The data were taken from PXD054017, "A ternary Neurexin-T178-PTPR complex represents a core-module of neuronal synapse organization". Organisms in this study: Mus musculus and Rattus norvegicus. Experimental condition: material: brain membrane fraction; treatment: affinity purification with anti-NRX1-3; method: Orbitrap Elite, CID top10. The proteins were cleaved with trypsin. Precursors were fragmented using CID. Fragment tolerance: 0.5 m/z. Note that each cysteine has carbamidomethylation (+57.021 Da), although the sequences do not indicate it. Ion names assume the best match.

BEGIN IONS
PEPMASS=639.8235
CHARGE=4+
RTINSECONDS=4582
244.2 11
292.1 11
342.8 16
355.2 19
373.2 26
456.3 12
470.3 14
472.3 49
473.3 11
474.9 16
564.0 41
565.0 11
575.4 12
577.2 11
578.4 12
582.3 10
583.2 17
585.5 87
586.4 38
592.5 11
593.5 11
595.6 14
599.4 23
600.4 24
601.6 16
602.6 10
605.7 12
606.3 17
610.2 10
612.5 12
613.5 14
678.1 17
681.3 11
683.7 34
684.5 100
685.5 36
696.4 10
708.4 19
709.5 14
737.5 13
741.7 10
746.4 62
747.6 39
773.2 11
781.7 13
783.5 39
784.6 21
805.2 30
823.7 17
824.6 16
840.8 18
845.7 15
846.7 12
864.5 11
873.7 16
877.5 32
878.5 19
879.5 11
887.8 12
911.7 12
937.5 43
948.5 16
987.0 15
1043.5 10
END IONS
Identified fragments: 244.2: y_2, 373.2: y_3, 472.3: y_4, 585.5: y_5, 684.5: y_6, 342.8: y_6++, 783.5: y_7, 911.7: y_8, 456.3: y_8++, 683.7: y_11++, 805.2: y_13++, 840.8: y_14++, 470.3: b_4, 746.4: b_6, 877.5: b_7, 948.5: b_8, 678.1: b_11++, 823.7: b_13++, 355.2: y_3-H2O, 599.4: b_5-H2O, 473.3: y_4 M+1, 586.4: y_5 M+1, 685.5: y_6 M+1, 784.6: y_7 M+1, 878.5: b_7 M+1
Interpretation: LDQLFEMADQYQYQVVLVEPK (high, 99%)
PTMs: none; Elemental formula: C117H178N26O36S; Calculated mass: 2555.2618 Da; Matched intensity: 56%; Cleavages seen: 13 of 20; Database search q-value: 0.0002; Measured neutral mass: 2555.265 Da; Order not fixed by the main ion series: L1-L4, F5-E6, D9-Q10, Q12-Y13, P20-K21